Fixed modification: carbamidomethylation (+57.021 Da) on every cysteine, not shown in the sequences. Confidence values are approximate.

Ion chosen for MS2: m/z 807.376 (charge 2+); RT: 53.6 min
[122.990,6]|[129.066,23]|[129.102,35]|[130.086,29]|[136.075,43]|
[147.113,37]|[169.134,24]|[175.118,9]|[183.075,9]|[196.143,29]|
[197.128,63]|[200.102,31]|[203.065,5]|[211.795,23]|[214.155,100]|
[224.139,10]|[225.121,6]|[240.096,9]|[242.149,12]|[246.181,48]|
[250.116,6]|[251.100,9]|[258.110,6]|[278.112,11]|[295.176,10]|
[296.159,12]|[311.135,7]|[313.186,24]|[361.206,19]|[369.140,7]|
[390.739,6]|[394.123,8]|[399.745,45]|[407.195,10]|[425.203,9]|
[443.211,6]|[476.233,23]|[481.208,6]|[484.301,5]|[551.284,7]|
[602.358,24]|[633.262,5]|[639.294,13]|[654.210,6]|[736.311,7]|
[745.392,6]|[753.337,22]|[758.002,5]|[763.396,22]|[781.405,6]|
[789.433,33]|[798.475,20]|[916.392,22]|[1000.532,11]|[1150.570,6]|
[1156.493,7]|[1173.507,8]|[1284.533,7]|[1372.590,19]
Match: QIAQQEYNYDDVK (confidence 0.99)
PTMs: none | Molecular formula: C70H104N18O26 | Monoisotopic mass: 1612.7369 Da | Backbone bonds with an ion: 10 of 12 | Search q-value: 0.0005 | Order not fixed by the main ion series: Q1-I2, Q5-E6
Assigned peaks:
[122.990,6] ?|[129.066,23] ?|[129.102,35] y(1)-H2O|[130.086,29] y(1)-NH3|[136.075,43] immonium Y|
[147.113,37] y(1)|[169.134,24] ?|[175.118,9] ?|[183.075,9] ?|[196.143,29] ?|
[197.128,63] ?|[200.102,31] int. AQ|[203.065,5] ?|[211.795,23] ?|[214.155,100] a(2)|
[224.139,10] b(2)-H2O|[225.121,6] b(2)-NH3|[240.096,9] ?|[242.149,12] b(2)|[246.181,48] y(2)|
[250.116,6] int. YN-CO|[251.100,9] ?|[258.110,6] ?|[278.112,11] int. YN|[295.176,10] b(3)-H2O|
[296.159,12] b(3)-NH3|[311.135,7] ?|[313.186,24] b(3)|[361.206,19] y(3)|[369.140,7] ?|
[390.739,6] ?|[394.123,8] int. YDD|[399.745,45] ?|[407.195,10] ?|[425.203,9] ?|
[443.211,6] ?|[476.233,23] y(4)|[481.208,6] ?|[484.301,5] ?|[551.284,7] b(5)-H2O|
[602.358,24] ?|[633.262,5] ?|[639.294,13] y(5)|[654.210,6] ?|[736.311,7] y(6)-NH3|
[745.392,6] ?|[753.337,22] y(6)|[758.002,5] ?|[763.396,22] ?|[781.405,6] ?|
[789.433,33] ?|[798.475,20] ?|[916.392,22] y(7)|[1000.532,11] ?|[1150.570,6] ?|
[1156.493,7] ?|[1173.507,8] y(9)|[1284.533,7] y(10)-NH3|[1372.590,19] y(11)

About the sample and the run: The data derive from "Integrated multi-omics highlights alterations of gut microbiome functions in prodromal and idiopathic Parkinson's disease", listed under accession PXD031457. Recorded for this sample: organism: human gut metagenome; material: feces; clinical group: idiopathic REM sleep behaviour disorder. Protease used: trypsin. Instrument: Q Exactive HF.